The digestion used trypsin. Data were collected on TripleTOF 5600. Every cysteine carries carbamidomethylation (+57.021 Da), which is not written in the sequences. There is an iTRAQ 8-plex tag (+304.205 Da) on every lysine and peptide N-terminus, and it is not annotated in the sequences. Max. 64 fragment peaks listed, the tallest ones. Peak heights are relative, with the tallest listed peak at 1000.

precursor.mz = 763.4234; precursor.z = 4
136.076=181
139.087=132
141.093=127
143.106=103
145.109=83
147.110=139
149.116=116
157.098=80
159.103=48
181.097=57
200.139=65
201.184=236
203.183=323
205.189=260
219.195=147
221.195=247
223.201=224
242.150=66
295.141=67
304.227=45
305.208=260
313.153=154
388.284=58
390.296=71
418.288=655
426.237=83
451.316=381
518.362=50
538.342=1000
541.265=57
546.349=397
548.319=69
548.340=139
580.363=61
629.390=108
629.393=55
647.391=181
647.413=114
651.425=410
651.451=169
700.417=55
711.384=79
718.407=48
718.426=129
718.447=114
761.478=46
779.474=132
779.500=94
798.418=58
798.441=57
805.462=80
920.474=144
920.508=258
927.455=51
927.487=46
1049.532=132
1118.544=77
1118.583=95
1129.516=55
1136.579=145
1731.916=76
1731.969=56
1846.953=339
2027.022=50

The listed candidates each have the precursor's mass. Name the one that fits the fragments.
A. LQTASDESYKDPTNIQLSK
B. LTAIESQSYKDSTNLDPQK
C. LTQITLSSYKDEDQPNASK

A, which is LQTASDESYKDPTNIQLSK. Ion matches (b and y): 13 for A, 2 for B and 3 for C.

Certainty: 99%
Peaks accounted for:
538.342  y2
418.288  b1
651.425  y3
546.349  b2
451.316  y1
1846.953  b11
305.208  cleaved tag
920.508  b6
136.076  immonium Y
1136.579  b8
1049.532  b7
718.447  b4
647.413  b3
779.500  y4
805.462  b5
1118.544  b8-18
1731.916  b10
390.296  a1
242.150  int(IQ)
700.417  b4-18
629.393  b3-18
518.362  a2
2027.022  b13-18
761.478  y4-18